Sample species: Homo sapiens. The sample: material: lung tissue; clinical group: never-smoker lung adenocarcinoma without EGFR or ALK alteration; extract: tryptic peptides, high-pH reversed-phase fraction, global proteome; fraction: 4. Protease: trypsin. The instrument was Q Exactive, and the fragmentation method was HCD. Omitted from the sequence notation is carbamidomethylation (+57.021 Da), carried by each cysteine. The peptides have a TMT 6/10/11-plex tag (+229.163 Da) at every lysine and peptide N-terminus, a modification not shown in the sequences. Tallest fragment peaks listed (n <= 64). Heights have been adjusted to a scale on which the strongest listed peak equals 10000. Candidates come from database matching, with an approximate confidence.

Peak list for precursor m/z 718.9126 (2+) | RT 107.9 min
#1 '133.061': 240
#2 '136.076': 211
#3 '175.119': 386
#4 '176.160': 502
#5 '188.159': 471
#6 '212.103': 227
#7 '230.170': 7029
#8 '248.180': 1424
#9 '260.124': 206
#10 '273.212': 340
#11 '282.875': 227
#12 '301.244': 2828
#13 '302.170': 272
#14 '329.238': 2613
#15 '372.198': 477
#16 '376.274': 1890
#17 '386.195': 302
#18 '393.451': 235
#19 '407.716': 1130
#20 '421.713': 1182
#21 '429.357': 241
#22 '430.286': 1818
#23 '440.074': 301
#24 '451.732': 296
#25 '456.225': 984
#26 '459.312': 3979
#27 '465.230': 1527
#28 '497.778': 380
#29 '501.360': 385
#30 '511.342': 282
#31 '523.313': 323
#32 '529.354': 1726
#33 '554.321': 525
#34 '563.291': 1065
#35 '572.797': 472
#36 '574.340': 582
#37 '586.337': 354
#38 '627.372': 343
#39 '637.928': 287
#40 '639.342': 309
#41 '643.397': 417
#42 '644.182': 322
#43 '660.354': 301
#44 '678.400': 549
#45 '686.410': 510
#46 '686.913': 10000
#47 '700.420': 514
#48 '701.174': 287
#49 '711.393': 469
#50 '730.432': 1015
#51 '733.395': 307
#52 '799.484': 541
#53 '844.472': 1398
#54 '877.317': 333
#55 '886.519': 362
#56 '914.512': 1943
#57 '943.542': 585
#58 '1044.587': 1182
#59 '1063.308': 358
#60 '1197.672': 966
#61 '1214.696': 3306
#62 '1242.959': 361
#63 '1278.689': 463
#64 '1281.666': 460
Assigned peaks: 376.274 y1 +K | 523.313 y2 +M(ox) | 329.238 b1 +V | 430.286 b2 +T | 529.354 b3 +V | 643.397 b4 +N | 700.420 b5 +G | 799.484 b6 +V | 914.512 b7 +D | 459.312 y2-CH4SO | 574.340 y3-CH4SO | 730.432 y5-CH4SO | 844.472 y6-CH4SO | 943.542 y7-CH4SO | 1044.587 y8-CH4SO | 511.342 b3-H2O | 301.244 a1 | 501.360 a3 | 886.519 a7 | 686.913 precursor-CH4SO(2+) | 230.170 tag ion
Hits:
1. VTVNGVDM(ox)K (confidence 0.99)
Formula: C56[13C]8H111N13[15N]2O19S
Error: -0.3 ppm
Explained intensity: 63%
Bonds covered: 8 of 8
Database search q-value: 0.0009
Protein's organism: Homo sapiens
Order taken from the database: none